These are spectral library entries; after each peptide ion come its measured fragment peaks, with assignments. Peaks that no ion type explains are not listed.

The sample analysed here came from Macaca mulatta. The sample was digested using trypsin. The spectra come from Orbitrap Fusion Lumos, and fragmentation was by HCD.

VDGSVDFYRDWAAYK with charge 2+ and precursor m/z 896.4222
147.113 <100> "y1"
310.177 <98> "y2"
381.214 <39> "y3"
610.298 <29> "y9^2"
638.329 <26> "y5"
789.376 <53> "y13^2"
1154.516 <44> "b10"
1219.588 <24> "y9"
1220.601 <28> "y9 isotope"
1334.629 <38> "y10"
1454.671 <27> "a13"
1482.671 <66> "b13"
Probability correct: 99%

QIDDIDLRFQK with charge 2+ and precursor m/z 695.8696
129.101 <23> "y1-H2O"
147.112 <10> "y1"
214.154 <54> "a2"
224.138 <9> "b2-H2O"
242.149 <12> "b2"
339.167 <8> "b3-H2O"
340.152 <9> "b3-NH3"
454.193 <14> "b4-H2O"
455.179 <20> "b4-NH3"
460.271 <9> "y7^2"
575.297 <9> "y9^2"
578.342 <9> "y4"
622.816 <9> "b10^2"
682.306 <8> "b6-H2O"
686.865 <65> "p-H2O^2"
687.361 <100> "p-NH3^2"
691.425 <48> "y5"
789.426 <9> "y6-NH3"
806.452 <44> "y6"
919.534 <25> "y7"
952.475 <9> "b8-NH3"
1034.565 <21> "y8"
1149.590 <87> "y9"
1227.604 <10> "b10-NH3"
1262.662 <8> "y10"
Probability correct: 99%

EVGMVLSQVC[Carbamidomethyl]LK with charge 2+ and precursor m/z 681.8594
129.102 <13> "y1-H2O"
133.043 <7> "C(cam) immonium"
147.113 <11> "y1"
201.124 <54> "a2"
211.108 <18> "b2-H2O"
229.119 <13> "b2"
268.130 <9> "b3-H2O"
286.141 <28> "b3"
288.138 <11> "internal VGM"
389.188 <6> "a4"
399.171 <23> "b4-H2O"
417.182 <15> "b4"
420.228 <24> "y3"
498.241 <11> "b5-H2O"
519.297 <15> "y4"
647.355 <11> "y5"
734.388 <75> "y6"
847.472 <100> "y7"
946.539 <64> "y8"
1077.581 <8> "y9"
1134.602 <59> "y10"
Probability correct: 99%

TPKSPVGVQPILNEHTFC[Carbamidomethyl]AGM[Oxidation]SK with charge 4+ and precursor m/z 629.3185
171.113 <25> "a2"
183.149 <19> "internal PI-CO"
211.144 <13> "internal PI"
234.145 <9> "y2"
383.731 <9> "b8^2"
540.925 <15> "y14^3"
610.354 <12> "b6"
649.266 <9> "y11^2"
667.380 <63> "b7"
669.271 <11> "y6"
705.811 <24> "y12^2"
762.357 <10> "y13^2"
766.449 <49> "b8"
778.882 <33> "y14-CH4SO^2"
801.876 <8> "y14-H2O^2"
802.364 <14> "y14-NH3^2"
810.881 <100> "y14^2"
816.341 <7> "y7"
865.919 <8> "y15-H2O^2"
866.399 <20> "y15-NH3^2"
894.506 <8> "b9"
917.382 <10> "y8"
1054.446 <11> "y9"
1297.538 <9> "y11"
Probability correct: 99%